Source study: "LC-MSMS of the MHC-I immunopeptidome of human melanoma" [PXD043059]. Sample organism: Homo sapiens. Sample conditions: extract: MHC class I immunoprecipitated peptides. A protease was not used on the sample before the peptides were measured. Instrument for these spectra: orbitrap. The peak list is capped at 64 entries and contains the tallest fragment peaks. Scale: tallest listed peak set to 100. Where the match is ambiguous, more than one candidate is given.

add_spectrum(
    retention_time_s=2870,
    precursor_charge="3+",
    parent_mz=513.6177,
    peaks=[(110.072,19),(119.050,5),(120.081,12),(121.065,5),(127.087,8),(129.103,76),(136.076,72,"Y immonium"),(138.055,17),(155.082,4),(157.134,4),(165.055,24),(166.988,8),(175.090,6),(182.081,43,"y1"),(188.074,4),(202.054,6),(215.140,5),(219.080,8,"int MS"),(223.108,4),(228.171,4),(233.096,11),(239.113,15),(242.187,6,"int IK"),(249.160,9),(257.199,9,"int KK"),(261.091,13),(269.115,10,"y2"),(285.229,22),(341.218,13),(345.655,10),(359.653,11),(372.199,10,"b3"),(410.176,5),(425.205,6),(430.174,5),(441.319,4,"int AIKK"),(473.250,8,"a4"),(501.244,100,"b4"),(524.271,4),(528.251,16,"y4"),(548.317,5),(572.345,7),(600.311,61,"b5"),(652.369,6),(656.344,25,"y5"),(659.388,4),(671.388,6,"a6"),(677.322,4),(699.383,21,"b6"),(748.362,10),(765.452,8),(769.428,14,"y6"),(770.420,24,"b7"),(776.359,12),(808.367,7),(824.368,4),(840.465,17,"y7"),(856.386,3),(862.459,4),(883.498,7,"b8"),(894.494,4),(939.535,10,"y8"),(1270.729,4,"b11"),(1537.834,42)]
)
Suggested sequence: RTNEVVAIKKMSY
ID confidence: 99%
Could also be: n/a
Calculated monoisotopic mass: 1537.8286 Da; Intensity explained: 51%; Bond coverage: 9 of 12; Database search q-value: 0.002; Taxon: Homo sapiens; Neutral mass: 1537.831 Da; Order not shown by the fragments: R1-N3, K10-M11